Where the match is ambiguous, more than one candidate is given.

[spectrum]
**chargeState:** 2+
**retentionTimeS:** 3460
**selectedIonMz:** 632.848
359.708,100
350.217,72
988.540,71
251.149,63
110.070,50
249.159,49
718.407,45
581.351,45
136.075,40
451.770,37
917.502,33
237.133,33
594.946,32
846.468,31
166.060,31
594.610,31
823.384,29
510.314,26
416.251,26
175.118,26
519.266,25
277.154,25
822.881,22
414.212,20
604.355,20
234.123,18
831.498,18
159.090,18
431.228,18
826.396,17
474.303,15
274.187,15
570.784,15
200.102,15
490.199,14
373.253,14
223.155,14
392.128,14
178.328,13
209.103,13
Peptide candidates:
1. YLAAGSLDTVVR 99%
Modified residues: none
Chemical formula: C56H93N15O18
Share of listed intensity explained: 28%
Cleavages seen: 7 of 11
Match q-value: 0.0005
Neutral mass: 1263.681 Da
Stretches of unproven order: Y1-L2, G5-D8
Fragment assignments:
| m/z | ion |
|---|---|
| 175.12 | y1+ |
| 274.19 | y2+ |
| 373.25 | y3+ |
| 474.30 | y4+ |
| 846.47 | y8+ |
| 917.50 | y9+ |
| 988.54 | y10+ |
| 277.15 | b2+ |
| 249.16 | a2+ |
| 200.10 | AAG internal |
| 136.08 | imm Y |

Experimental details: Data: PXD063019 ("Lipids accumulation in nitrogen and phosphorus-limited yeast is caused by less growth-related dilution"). Species listed for the study: Yarrowia lipolytica and Rhodotorula toruloides. Recorded for this sample: strain: IFO0880; material: cells; method: label-free data-dependent acquisition, Orbitrap Fusion Lumos. Protease used: trypsin. Ion dissociation was performed by HCD.